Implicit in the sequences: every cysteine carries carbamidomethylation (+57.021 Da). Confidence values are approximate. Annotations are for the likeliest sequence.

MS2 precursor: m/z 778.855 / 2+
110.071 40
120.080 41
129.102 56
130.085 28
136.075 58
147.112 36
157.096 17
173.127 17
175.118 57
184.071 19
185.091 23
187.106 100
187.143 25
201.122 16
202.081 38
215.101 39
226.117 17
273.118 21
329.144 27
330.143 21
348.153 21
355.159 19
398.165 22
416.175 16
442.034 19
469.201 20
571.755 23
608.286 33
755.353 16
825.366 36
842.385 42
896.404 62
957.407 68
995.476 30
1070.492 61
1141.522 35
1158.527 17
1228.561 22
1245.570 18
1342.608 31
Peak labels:
| m/z | ion |
|---|---|
| 147.112 | y1 +K |
| 608.286 | y6 |
| 755.353 | y7 +F |
| 842.385 | y8 +S |
| 957.407 | y9 +D |
| 1070.492 | y10 +L |
| 1141.522 | y11 +A |
| 1228.561 | y12 +S |
| 1342.608 | y13 +N |
| 215.101 | b2 +DV |
| 329.144 | b3 +N |
| 416.175 | b4 +S |
| 129.102 | y1-H2O |
| 130.085 | y1-NH3 |
| 398.165 | b4-H2O |
| 469.201 | b5-H2O |
| 187.106 | a2 |
| 184.071 | internal NS-H2O |
| 202.081 | internal NS |
| 273.118 | internal NSA |
| 120.080 | F immonium |
Sequences that fit: {"DVNSALDSFGSSTEK": 0.99}
Elemental formula: C64H101N17O28
Matched intensity: 59%
Observed mass: 1555.695 Da
Order not fixed by the main ion series: D1-V2, G10-E14

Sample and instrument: Organism: Sparus aurata. The sample: material: skin mucus; treatment: hypoxia. Digestion of the proteins employed trypsin. Spectrometer: Q Exactive.